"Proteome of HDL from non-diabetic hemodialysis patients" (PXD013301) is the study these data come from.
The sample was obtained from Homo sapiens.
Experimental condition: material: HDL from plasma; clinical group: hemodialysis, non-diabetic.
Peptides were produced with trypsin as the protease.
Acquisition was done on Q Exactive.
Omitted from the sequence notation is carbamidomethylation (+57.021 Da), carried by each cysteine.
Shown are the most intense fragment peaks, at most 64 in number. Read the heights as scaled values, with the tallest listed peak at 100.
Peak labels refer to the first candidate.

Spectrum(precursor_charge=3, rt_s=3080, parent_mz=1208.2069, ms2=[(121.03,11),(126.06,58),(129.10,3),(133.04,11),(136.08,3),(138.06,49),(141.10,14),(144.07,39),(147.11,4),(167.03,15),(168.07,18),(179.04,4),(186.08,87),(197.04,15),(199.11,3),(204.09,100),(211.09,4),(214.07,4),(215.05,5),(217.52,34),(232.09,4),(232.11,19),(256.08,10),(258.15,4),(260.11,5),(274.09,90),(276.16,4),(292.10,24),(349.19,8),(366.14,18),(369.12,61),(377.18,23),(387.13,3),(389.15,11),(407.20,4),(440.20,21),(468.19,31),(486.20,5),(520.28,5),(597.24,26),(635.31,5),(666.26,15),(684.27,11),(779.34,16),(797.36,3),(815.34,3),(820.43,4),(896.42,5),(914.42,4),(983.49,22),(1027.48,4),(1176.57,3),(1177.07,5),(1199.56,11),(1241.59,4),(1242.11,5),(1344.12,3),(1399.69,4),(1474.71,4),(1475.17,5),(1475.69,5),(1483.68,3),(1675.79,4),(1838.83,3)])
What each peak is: 147.11 y1, 276.16 y2, 407.20 y3, 520.28 y4, 635.31 y5, 820.43 y7, 983.49 y8, 1199.56 y10, 1399.69 y12, 1176.57 y20^2+, 387.13 b3, 486.20 b4, 914.42 b8, 129.10 y1-18, 258.15 y2-18, 369.12 b3-18, 468.19 b4-18, 597.24 b5-18, 684.27 b6-18, 797.36 b7-18, 896.42 b8-18, 199.11 a2, 138.06 HexNAc fragment, 144.07 HexNAc fragment, 168.07 HexNAc-2H2O, 186.08 HexNAc-H2O, 204.09 HexNAc, 274.09 NeuAc-H2O, 292.10 NeuAc, 366.14 HexHexNAc, 1483.68 Y0^2+, 232.11 internal CV-28, 260.11 internal CV, 349.19 internal YGK, 377.18 internal FQT, 389.15 internal CVE, 133.04 imm. C(cam), 136.08 imm. Y, 1177.07 y20^2+ isotope
Best hit: EPCVESLVSQYFQTVTDYGKDLMEK plus O-linked sugar of composition HexNAc1Hex1NeuAc1 (+656.228 Da), site not determined
Confidence: fairly confident